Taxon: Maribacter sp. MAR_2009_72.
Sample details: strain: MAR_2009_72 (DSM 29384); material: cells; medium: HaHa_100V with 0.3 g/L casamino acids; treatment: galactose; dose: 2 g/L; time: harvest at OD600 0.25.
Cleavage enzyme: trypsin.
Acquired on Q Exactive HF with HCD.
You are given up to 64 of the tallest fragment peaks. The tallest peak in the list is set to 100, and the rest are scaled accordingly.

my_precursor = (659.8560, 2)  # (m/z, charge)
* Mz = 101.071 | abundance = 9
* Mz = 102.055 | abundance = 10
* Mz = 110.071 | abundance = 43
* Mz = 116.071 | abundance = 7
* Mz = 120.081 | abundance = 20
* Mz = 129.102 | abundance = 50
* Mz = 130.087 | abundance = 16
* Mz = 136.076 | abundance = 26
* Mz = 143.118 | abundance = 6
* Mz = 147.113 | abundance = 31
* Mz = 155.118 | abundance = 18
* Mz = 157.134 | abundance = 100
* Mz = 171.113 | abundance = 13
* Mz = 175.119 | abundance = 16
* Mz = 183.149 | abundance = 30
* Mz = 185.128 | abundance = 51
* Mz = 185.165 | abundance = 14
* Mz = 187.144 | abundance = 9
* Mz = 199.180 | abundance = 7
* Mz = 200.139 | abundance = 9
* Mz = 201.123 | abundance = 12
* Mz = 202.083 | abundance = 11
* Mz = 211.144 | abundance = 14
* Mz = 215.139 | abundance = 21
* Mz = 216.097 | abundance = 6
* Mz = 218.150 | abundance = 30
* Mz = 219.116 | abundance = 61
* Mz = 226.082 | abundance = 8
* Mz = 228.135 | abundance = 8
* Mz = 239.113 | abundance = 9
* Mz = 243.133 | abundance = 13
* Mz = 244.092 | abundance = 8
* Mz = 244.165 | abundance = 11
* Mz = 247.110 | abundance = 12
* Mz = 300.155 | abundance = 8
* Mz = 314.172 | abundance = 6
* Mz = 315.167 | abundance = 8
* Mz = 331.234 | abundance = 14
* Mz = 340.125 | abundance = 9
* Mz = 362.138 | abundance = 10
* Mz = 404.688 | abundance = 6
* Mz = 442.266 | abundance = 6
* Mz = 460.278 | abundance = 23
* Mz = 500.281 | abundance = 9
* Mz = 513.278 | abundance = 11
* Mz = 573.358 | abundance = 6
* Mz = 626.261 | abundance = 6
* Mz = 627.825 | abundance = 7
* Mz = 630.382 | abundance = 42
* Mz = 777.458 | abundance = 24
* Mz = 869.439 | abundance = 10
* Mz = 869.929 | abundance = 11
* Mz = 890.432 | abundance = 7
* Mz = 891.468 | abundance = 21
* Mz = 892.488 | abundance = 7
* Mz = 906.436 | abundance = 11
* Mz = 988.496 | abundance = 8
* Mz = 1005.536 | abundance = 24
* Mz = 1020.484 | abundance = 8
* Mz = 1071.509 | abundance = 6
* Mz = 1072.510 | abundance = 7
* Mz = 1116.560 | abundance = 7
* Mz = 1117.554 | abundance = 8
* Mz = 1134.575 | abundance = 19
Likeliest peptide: ALENNFGIEIAK
Probability correct: 0.99
Chemical formula: C59H95N15O19
Monoisotopic mass: 1317.6929 Da
Matched intensity: 56%
Backbone bonds with an ion: 9 of 11
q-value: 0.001
Neutral mass: 1317.697 Da
Assigned peaks: 102.055 imm(E), 120.081 imm(F), 129.102 y1-H2O, 130.087 y1-NH3, 143.118 GI-CO internal, 147.113 y1, 157.134 a2, 171.113 GI internal, 185.128 b2, 200.139 y2-H2O, 201.123 y2-NH3, 215.139 LE-CO internal, 216.097 EN-CO internal, 218.150 y2, 226.082 EN-H2O internal, 243.133 LE internal, 244.092 EN internal, 300.155 GIE internal, 314.172 b3, 331.234 y3, 442.266 y4-H2O, 460.278 y4, 573.358 y5, 630.382 y6, 777.458 y7, 1005.536 y9, 1116.560 y10-H2O, 1117.554 y10-NH3, 1134.575 y10